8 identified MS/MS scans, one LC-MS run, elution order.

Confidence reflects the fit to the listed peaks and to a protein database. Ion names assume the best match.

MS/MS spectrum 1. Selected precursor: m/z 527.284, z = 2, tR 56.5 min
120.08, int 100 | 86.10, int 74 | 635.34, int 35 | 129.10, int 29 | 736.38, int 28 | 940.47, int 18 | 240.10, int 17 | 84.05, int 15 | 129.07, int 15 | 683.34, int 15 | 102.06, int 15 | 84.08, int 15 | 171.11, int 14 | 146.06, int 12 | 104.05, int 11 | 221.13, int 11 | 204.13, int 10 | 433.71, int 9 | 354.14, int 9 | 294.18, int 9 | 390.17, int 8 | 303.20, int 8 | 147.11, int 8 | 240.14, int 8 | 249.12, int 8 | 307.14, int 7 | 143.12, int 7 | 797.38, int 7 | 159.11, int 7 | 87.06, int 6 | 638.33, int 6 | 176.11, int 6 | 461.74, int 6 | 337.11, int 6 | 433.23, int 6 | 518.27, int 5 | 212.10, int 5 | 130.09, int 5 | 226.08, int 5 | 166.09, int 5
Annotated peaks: 147.11 -> y1, 204.13 -> y2, 303.20 -> y3, 635.34 -> y7, 736.38 -> y8, 940.47 -> y10, 171.11 -> b2, 129.10 -> y1-H2O, 130.09 -> y1-NH3, 433.23 -> y9-H2O(2+), 433.71 -> y9-NH3(2+), 461.74 -> y10-H2O(2+), 143.12 -> a2, 221.13 -> FT-CO internal, 249.12 -> FT internal, 84.08 -> K-NH3 immonium, 86.10 -> L/I immonium, 120.08 -> F immonium
Sequence: LGFTGSTSVGK [0.99]

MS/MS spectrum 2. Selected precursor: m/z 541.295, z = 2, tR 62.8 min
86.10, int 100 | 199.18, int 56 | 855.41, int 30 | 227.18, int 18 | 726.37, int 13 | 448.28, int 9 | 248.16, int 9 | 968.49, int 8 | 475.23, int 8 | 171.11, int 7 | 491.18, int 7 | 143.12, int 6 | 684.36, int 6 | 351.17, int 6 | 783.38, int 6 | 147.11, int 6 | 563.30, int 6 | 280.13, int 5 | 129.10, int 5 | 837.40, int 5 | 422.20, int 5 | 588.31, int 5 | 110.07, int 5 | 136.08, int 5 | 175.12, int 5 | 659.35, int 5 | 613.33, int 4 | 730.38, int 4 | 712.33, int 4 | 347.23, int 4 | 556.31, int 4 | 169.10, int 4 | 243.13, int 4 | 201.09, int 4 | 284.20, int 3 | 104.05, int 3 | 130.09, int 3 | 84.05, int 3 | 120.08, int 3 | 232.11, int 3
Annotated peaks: 147.11 -> y1, 248.16 -> y2, 347.23 -> y3, 448.28 -> y4, 563.30 -> y5, 726.37 -> y6, 855.41 -> y7, 968.49 -> y8, 227.18 -> b2, 129.10 -> y1-H2O, 130.09 -> y1-NH3, 837.40 -> y7-H2O, 199.18 -> a2, 243.13 -> LE internal, 84.05 -> E-H2O immonium, 86.10 -> L/I immonium, 136.08 -> Y immonium
Sequence: LLEYDTVTK [0.99]

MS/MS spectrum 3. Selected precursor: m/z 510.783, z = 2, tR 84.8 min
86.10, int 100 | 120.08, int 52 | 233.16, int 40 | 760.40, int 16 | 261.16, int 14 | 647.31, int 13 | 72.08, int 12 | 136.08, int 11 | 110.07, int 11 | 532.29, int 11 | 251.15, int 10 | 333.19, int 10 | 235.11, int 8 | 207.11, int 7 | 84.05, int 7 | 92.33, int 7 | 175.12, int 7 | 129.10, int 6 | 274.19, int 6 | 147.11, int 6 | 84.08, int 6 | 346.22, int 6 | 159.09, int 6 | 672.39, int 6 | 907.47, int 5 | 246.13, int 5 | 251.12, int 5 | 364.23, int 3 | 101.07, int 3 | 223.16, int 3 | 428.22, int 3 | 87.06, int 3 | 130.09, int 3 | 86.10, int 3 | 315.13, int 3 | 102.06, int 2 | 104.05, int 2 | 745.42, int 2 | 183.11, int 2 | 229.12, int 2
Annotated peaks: 147.11 -> y1, 333.19 -> y2, 532.29 -> y4, 647.31 -> y5, 760.40 -> y6, 907.47 -> y7, 261.16 -> b2, 129.10 -> y1-H2O, 130.09 -> y1-NH3, 233.16 -> a2, 229.12 -> ID internal, 315.13 -> DAQ internal, 84.05 -> Q-NH3 immonium, 84.08 -> K-NH3 immonium, 86.10 -> L/I immonium, 101.07 -> Q immonium, 120.08 -> F immonium, 159.09 -> W immonium
Sequence: IFIDAQWK [0.99]

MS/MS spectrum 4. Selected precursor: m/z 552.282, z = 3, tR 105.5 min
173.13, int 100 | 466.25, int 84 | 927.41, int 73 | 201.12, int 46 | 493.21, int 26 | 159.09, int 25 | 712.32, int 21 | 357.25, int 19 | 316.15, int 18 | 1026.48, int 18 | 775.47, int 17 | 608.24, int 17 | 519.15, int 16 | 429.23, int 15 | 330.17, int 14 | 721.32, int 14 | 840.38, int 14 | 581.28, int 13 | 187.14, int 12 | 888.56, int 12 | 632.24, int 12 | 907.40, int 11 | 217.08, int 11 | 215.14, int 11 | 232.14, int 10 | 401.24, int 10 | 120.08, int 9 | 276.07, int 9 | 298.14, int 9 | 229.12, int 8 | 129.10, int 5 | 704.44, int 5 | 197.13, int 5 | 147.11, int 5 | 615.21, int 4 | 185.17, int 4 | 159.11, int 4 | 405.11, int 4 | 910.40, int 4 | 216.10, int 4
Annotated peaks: 232.14 -> y2, 466.25 -> y4, 581.28 -> y5, 712.32 -> y6, 840.38 -> y7, 927.41 -> y8, 1026.48 -> y9, 201.12 -> b2, 401.24 -> b4, 173.13 -> a2, 216.10 -> SQ internal, 217.08 -> TD internal, 229.12 -> DL internal, 298.14 -> VTD-H2O internal, 316.15 -> VTD internal, 330.17 -> TDL internal, 429.23 -> IVTD internal
Sequence: SIVTDLVSQMDPHGR [0.99]
Likely co-fragmented peptide: ITLAAYLPLK, 2+, precursor 551.85. Ions: 147.11 -> y1, 215.14 -> b2, 357.25 -> y3, 704.44 -> y6, 775.47 -> y7, 888.56 -> y8

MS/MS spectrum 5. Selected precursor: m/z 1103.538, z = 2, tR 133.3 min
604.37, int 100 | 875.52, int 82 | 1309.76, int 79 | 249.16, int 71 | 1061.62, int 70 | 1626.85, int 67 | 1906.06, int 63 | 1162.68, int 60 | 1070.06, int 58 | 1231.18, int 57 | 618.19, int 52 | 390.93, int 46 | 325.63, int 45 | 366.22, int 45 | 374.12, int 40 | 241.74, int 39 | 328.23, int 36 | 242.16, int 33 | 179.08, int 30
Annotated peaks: 604.37 -> y6, 875.52 -> y9, 1061.62 -> y11, 1162.68 -> y12, 1309.76 -> y13, 1626.85 -> y16, 249.16 -> a2
Sequence: YLDGMDSDFTSVTGLLTGSVK [0.90]

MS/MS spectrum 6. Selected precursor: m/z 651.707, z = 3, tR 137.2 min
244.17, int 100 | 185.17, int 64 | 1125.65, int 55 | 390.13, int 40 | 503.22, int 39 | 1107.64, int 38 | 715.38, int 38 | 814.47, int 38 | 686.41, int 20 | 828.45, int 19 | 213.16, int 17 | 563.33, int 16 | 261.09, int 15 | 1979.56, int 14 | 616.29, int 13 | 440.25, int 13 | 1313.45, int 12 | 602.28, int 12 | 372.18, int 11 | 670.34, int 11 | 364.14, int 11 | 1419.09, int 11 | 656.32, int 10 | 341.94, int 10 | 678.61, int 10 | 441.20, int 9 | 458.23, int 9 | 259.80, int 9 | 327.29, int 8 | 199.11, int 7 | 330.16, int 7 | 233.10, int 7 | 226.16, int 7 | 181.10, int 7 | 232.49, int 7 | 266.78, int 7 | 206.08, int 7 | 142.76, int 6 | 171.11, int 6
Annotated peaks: 244.17 -> y2, 686.41 -> y6, 814.47 -> y7, 1125.65 -> y10, 563.33 -> y10(2+), 213.16 -> b2, 602.28 -> b5, 715.38 -> b6, 828.45 -> b7, 226.16 -> y2-H2O, 1107.64 -> y10-H2O, 185.17 -> a2, 171.11 -> PT-CO internal, 181.10 -> PT-H2O internal, 199.11 -> PT internal, 233.10 -> ME-CO internal, 261.09 -> ME internal, 372.18 -> EEL internal, 390.13 -> MEE internal, 440.25 -> PTLQ internal, 458.23 -> LQTD internal, 656.32 -> PTLQTD internal
Sequence: LVMEELLPTLQTDLLPK [0.90]

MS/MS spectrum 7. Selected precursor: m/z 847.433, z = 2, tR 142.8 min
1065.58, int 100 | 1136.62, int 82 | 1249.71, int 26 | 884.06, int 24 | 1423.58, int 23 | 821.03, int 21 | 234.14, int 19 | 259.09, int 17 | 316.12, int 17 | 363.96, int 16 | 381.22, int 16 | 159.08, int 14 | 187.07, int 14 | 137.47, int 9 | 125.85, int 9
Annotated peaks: 234.14 -> y2, 381.22 -> y3, 1065.58 -> y9, 1136.62 -> y10, 1249.71 -> y11, 187.07 -> b2, 316.12 -> b3, 159.08 -> a2, 259.09 -> EE internal
Sequence: DAEELAAQLQMLFSK [0.99]

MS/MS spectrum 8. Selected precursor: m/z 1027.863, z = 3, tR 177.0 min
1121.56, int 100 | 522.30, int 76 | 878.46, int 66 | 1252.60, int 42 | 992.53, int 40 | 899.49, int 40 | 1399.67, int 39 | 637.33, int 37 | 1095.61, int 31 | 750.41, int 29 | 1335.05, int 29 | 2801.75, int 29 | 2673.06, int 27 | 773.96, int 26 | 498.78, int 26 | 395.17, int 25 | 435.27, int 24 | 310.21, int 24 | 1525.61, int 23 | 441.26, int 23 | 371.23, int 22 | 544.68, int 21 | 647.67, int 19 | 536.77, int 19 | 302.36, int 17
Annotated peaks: 435.27 -> y3, 522.30 -> y4, 637.33 -> y5, 750.41 -> y6, 878.46 -> y8, 992.53 -> y9, 1121.56 -> y10, 1252.60 -> y11, 1399.67 -> y12, 899.49 -> b9, 1095.61 -> b11, 441.26 -> PVMI internal
Sequence: LEGVVTNSVPVMILTEFMENGALDSFLR [0.90]

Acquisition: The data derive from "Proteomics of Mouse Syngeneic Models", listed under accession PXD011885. The sample originates from Mus musculus. Conditions of this sample: strain: RENCA; tumor type: renal cancer; extract: membrane-enriched fraction. Protein cleavage by trypsin. Which instrument and fragmentation? Q Exactive and HCD.